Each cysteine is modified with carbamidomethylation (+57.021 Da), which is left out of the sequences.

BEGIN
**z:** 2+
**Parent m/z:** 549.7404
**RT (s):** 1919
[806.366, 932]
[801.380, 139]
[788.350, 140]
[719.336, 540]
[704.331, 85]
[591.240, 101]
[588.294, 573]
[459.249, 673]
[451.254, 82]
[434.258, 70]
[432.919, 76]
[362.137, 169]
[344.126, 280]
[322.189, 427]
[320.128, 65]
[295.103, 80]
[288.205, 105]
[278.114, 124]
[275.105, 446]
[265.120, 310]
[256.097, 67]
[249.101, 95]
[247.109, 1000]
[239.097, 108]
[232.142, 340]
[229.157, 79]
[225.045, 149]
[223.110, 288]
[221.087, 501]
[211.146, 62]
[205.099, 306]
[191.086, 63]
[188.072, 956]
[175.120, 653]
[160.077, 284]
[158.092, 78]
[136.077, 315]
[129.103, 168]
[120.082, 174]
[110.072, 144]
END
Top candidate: (+42.01)-SYSMEHFR
Estimated confidence: confident
Modifications: acetylation on the N-terminus
Formula: C48H67N13O15S
Calculated monoisotopic mass: 1097.4600 Da
Matched intensity: 50%
Backbone bonds with an ion: 6 of 7
Source protein: Pro-opiomelanocortin (POMC, P01189)
Protein positions: 138-145
Organism: Homo sapiens
Order not fixed by the main ion series: S1-Y2
Ions assigned: 110.072 [imm H]; 120.082 [imm F]; 136.077 [imm Y]; 158.092 [y1-NH3+]; 175.120 [y1+]; 265.120 [a2+]; 275.105 [b2-H2O+]; 322.189 [y2+]; 362.137 [b3-H2O+]; 459.249 [y3+]; 588.294 [y4+]; 719.336 [y5+]; 788.350 [y6-H2O+]; 806.366 [y6+]

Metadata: The sample is from Homo sapiens. Protein digestion was performed with trypsin. The data were collected using HCD fragmentation.